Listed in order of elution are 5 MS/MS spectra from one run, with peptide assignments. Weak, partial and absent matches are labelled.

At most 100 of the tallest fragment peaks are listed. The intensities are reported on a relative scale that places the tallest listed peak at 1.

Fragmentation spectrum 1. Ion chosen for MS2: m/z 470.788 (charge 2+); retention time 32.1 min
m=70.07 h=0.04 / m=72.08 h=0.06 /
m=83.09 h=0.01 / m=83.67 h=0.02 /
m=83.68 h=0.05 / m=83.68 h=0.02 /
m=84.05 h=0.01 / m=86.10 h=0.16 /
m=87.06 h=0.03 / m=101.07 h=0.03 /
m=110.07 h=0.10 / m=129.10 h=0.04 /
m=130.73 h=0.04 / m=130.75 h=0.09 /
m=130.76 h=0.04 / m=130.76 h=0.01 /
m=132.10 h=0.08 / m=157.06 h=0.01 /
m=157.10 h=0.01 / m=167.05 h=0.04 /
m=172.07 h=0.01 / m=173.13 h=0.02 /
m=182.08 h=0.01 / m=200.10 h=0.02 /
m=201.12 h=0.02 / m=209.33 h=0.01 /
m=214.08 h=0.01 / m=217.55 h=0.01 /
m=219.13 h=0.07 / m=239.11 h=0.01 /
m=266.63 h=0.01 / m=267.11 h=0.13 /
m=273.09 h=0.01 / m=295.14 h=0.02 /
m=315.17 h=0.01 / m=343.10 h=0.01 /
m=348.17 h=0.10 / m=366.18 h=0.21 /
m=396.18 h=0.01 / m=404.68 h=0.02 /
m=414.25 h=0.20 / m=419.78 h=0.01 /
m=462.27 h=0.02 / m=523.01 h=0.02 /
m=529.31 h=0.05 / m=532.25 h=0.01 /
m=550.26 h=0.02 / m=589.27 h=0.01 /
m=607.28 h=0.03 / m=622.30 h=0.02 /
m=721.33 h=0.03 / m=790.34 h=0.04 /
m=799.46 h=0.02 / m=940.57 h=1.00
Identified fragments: no assignments
Interpretation: none found

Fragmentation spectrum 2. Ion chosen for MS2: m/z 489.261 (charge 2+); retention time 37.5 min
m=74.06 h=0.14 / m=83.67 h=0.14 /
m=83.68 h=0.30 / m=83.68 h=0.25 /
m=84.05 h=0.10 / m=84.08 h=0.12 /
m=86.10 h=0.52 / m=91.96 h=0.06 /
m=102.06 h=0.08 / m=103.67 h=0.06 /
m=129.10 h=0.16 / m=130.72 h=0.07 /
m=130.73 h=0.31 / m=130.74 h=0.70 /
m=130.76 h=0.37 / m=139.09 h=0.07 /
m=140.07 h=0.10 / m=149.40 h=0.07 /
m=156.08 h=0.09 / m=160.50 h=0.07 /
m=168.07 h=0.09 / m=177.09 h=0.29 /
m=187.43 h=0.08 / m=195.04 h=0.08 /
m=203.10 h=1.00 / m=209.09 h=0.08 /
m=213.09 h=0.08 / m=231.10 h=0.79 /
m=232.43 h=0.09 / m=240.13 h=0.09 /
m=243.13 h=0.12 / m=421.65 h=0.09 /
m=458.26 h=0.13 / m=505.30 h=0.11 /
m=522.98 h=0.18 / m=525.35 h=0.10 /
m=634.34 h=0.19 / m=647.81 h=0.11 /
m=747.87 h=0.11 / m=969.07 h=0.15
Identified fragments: a1 at 74.06, Imm-E-H2O at 84.05, Imm-K-NH3 at 84.08, Imm-L/I at 86.10, Imm-E at 102.06, y2 at 177.09, a2 at 203.10, b2-H2O at 213.09, b2 at 231.10, int. EI at 243.13, int. IEKS at 458.26, y5 at 505.30, y6 at 634.34
Interpretation: TEIEKSISA
Estimated confidence: 85%

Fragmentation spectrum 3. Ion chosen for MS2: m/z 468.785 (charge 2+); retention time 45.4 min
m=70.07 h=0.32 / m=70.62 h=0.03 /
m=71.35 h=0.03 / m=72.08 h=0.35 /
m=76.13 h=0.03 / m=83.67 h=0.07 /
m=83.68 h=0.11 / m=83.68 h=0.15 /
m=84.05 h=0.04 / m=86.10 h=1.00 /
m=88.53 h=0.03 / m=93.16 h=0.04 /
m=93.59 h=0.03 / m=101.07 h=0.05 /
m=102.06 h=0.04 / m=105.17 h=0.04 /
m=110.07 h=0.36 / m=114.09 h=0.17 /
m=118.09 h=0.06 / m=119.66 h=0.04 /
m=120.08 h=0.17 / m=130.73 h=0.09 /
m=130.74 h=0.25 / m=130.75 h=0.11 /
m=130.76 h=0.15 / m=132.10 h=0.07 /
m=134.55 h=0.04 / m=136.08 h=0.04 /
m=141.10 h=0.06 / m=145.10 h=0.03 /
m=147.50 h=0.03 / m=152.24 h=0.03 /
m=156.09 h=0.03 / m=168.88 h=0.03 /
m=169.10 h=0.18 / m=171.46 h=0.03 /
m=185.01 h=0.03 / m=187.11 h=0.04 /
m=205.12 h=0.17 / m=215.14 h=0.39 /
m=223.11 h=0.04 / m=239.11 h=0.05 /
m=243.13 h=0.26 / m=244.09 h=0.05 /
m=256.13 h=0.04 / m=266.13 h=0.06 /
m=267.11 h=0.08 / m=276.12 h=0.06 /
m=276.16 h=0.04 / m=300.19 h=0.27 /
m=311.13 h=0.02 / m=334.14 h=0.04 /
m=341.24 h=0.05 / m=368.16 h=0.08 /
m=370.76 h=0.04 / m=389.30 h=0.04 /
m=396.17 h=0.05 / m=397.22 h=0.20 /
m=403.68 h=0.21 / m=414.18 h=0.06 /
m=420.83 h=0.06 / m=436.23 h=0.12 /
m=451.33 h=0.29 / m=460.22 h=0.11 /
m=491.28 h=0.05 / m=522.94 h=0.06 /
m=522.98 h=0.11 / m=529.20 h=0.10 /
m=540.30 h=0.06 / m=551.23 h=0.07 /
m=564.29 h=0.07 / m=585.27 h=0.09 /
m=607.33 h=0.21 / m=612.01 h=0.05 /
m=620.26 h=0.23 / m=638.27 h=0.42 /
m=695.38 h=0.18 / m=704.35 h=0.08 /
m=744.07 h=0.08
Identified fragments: no assignments
Interpretation: no confident match

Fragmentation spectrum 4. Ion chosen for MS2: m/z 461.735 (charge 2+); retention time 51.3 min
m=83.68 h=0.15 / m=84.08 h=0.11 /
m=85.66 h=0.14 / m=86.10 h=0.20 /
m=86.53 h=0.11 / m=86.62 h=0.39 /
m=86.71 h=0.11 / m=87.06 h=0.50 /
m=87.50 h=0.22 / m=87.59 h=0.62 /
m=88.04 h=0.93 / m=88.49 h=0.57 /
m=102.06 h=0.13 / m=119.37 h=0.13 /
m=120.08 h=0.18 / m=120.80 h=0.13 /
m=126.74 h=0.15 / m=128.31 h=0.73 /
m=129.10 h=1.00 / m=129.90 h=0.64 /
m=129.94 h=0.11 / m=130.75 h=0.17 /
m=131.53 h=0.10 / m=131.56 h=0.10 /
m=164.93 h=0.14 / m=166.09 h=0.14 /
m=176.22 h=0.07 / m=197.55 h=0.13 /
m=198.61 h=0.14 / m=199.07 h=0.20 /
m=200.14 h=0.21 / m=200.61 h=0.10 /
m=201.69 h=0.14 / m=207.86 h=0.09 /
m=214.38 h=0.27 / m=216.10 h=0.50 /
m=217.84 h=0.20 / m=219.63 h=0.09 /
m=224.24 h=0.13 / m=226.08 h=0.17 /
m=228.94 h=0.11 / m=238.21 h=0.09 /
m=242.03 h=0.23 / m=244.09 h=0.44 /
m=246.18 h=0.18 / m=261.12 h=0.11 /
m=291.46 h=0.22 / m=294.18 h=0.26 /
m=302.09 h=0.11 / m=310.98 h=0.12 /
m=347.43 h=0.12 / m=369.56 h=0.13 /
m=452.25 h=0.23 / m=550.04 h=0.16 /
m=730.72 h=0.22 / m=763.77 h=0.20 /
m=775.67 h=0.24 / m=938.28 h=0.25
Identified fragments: no assignments
Interpretation: no confident match

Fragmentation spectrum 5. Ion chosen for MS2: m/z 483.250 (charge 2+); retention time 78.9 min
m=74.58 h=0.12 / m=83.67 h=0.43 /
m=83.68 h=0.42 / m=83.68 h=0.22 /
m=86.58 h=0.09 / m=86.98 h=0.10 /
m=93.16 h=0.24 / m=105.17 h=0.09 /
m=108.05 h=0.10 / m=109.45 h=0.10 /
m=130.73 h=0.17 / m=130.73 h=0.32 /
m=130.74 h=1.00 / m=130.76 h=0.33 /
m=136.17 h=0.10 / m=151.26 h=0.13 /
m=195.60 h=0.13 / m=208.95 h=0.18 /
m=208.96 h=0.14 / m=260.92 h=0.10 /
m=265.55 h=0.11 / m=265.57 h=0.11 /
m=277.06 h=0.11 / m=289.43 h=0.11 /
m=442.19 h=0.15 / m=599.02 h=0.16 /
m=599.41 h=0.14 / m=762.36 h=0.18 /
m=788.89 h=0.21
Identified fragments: no assignments
Interpretation: none found

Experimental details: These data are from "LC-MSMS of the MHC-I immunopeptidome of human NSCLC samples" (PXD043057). Organism of origin: Homo sapiens. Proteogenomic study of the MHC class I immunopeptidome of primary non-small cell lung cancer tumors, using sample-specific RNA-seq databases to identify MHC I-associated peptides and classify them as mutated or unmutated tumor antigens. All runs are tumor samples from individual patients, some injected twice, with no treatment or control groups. Experimental condition: material: lung tumor tissue; clinical group: non-small cell lung carcinoma; extract: MHC class I immunoprecipitation (W6/32), eluted peptides. The peptides went into the measurement without being digested by a protease. Source instrument: orbitrap.